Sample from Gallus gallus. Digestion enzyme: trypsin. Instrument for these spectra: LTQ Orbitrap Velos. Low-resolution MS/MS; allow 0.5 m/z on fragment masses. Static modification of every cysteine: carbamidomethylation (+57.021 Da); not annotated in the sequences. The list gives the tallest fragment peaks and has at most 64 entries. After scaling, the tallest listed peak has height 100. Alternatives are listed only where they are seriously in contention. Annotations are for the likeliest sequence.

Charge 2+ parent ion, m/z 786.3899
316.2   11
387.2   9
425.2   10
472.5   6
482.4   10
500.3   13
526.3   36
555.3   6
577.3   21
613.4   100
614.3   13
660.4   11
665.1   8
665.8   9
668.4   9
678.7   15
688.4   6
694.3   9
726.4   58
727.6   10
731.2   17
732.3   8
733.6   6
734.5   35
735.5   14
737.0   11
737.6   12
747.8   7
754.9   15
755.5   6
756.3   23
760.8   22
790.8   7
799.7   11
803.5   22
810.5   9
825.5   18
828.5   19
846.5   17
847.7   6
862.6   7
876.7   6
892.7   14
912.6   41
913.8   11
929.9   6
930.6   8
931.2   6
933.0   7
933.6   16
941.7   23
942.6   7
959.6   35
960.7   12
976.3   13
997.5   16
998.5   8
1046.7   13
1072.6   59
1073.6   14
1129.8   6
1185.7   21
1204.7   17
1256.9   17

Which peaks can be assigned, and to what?
316.2 = b(3), 387.2 = b(4), 425.2 = y(3), 482.4 = b(5)-H2O, 500.3 = b(5), 526.3 = y(4), 613.4 = y(5), 614.3 = y(5) M+1, 660.4 = b(6), 726.4 = y(6), 825.5 = y(7), 828.5 = b(8)-H2O, 846.5 = b(8), 847.7 = b(8) M+1, 912.6 = y(8), 959.6 = b(9), 960.7 = b(9) M+1, 1046.7 = b(10), 1072.6 = y(9), 1073.6 = y(9) M+1, 1185.7 = y(10)

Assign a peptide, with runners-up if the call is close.
SEVALCSVLSTYSR [confident]

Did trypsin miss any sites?
Zero missed sites.

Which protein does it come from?
Mucin-5B (MUC5B, Q98UI9), residues 630 to 643; it is shared, with other genes numbering 1.

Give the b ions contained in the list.
b3, b4, b5, b6, b8, b9 and b10.

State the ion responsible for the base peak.
What appears at m/z 613.4 is y(5), namely the last 5 residues (STYSR), charge 1+.